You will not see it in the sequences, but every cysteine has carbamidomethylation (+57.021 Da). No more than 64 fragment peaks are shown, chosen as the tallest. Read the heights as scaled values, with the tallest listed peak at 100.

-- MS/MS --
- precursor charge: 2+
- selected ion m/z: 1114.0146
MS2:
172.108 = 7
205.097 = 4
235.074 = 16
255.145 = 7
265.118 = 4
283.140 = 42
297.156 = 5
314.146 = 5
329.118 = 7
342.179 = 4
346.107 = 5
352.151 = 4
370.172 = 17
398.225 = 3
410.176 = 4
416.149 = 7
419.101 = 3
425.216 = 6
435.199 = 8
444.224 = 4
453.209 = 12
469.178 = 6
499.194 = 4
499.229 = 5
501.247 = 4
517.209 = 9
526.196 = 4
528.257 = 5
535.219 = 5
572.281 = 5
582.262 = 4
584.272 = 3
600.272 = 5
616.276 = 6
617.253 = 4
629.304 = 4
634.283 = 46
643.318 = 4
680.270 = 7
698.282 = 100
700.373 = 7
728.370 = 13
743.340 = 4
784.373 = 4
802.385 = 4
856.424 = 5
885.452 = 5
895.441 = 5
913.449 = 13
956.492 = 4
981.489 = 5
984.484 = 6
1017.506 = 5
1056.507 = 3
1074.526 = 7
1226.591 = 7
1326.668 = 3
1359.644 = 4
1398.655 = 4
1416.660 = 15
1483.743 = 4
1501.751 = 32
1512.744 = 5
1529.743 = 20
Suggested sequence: FGVGGGAAGGAKSGGGGGGGIPGQSM(ox)Y - high, 90%
Formula: C93H143N29O33S; Monoisotopic mass: 2226.0124 Da; Error: +1.0 ppm; Backbone bonds with an ion: 9 of 26; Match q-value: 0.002; Organism: Caenorhabditis elegans; Order taken from the database: F1-G2, V3-A11, K12-S13, P22-Q24, M26-Y27
Fragment assignments:
ion	m/z
b2	205.097
y2-CH4SO	265.118
PGQ internal	283.140
y2	329.118
y3-CH4SO	352.151
PGQS internal	370.172
y3	416.149
PGQSM(ox) internal	517.209
y4-H2O	526.196
b7-H2O	528.257
y6-CH4SO	634.283
y6-H2O	680.270
y6	698.282
b11-H2O	784.373
b11	802.385
b12-NH3	913.449
b13	1017.506
b14	1074.526
b19	1359.644
b20-H2O	1398.655
b20	1416.660
a21	1501.751
b21	1529.743

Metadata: Taxonomy: Caenorhabditis elegans. Sample details: strain: syp-4::ha(ie29); gfp::cosa-1(meIs8); genotype: HA-tagged SYP-4, GFP-tagged COSA-1; material: meiotic nuclei from germline; time: young adult (48 hours after L1); medium: peptone-enriched nematode growth medium with E. coli OP50; treatment: bait: anti-HA antibody (SYP-4::HA); extract: anti-HA immunoprecipitation, in-gel digestion. The proteins underwent chymotrypsin digestion.